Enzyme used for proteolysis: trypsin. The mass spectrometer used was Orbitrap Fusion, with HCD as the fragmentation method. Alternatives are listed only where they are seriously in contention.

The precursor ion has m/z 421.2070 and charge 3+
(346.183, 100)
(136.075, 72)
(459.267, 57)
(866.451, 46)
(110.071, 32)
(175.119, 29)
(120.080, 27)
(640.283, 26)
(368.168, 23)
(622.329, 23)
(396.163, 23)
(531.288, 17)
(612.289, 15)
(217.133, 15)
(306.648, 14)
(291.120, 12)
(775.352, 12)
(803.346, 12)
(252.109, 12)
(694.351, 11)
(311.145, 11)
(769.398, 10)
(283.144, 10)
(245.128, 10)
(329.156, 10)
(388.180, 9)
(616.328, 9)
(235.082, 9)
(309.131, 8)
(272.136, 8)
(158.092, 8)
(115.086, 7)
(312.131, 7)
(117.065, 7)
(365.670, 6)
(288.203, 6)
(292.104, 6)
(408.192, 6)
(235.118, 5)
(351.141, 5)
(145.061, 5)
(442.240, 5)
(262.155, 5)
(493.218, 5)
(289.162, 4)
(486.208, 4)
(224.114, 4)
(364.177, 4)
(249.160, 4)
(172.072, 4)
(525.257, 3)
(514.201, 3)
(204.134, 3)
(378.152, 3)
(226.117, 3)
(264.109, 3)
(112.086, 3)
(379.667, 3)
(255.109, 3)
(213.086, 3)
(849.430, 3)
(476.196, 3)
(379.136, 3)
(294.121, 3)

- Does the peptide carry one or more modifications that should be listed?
  Modifications to report: none.

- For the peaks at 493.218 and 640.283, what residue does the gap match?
  Gap of 147.065 observed, consistent with residue mass 147.068 for phenylalanine (F).

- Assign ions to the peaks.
  175.12 is y1+ +R, 289.16 is y2+ +N, 346.18 is y3+ +G, 459.27 is y4+ +L, 622.33 is y5+ +Y, 769.40 is y6+ +F, 866.45 is y7+ +P, 145.06 is b2+ +SG, 396.16 is b4+ +NH, 493.22 is b5+ +P, 640.28 is b6+ +F, 803.35 is b7+ +Y, 158.09 is y1-NH3+, 272.14 is y2-NH3+, 329.16 is y3-NH3+, 442.24 is y4-NH3+, 849.43 is y7-NH3+, 378.15 is b4-H2O+, 379.14 is b4-NH3+, 312.13 is b6-NH3++, 117.07 is a2+, 368.17 is a4+, 612.29 is a6+, 775.35 is a7+, 172.07 is GN internal, 217.13 is PF-CO internal, 224.11 is NH-CO internal, 235.12 is HP internal, 245.13 is PF internal, 252.11 is NH internal, 309.13 is GNH internal, 408.19 is PFY internal, 110.07 is H immonium, 112.09 is R-NH3 immonium, 120.08 is F immonium, 136.08 is Y immonium

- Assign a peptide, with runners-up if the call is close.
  {"SGNHPFYLGNR": "99%"}

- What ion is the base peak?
  The signal at m/z 346.183 corresponds to y3+, namely the last 3 residues (GNR), charge 1+.

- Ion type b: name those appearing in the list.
  b2, b4, b5, b6 and b7.

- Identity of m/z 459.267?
  Ion: y4+. m/z: 459.267. Corresponds to the last 4 residues (LGNR), charge 1+.